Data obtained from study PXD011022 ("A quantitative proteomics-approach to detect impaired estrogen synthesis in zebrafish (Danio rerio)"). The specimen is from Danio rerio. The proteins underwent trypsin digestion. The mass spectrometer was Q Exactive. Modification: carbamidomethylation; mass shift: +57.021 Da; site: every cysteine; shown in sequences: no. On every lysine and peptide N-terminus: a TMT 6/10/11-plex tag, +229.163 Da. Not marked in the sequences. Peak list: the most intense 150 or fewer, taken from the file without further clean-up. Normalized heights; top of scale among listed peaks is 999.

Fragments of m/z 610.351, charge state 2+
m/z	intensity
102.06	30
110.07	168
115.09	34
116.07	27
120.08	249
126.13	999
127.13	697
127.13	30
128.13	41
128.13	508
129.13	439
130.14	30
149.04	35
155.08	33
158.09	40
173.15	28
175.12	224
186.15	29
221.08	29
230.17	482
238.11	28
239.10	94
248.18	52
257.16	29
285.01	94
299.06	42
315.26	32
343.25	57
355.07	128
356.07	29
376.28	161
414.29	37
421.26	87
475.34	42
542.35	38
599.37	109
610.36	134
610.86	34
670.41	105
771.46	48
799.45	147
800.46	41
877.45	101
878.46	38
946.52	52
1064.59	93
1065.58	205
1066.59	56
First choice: LAQGAEFVR
Reliability: high
Formula: C52[13C]4H91N14[15N]O15 | Matched intensity: 78% | Bonds covered: 8 of 8 | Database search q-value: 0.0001 | Protein match: phosphoenolpyruvate carboxykinase (GTP) (pck2, Q6P3H6) | Location: 193-201 | Organism: Danio rerio | Precursor neutral mass: 1218.687 Da | Residues the ladder does not order: none
Assigned peaks:
- imm. E, 102.06
- imm. F, 120.08
- tag reporter, 126.13
- tag reporter, 127.13
- tag reporter, 127.13
- tag reporter, 128.13
- tag reporter, 128.13
- tag reporter, 129.13
- tag reporter, 130.14
- y1-NH3, 158.09
- y1, 175.12
- tag ion, 230.17
- y2-NH3, 257.16
- a1, 315.26
- b1, 343.25
- b2, 414.29
- y3, 421.26
- b3, 542.35
- b4, 599.37
- parent^2+, 610.36
- parent^2+ iso1, 610.86
- b5, 670.41
- a6, 771.46
- b6, 799.45
- b6 iso1, 800.46
- y8, 877.45
- y8 iso1, 878.46
- b7, 946.52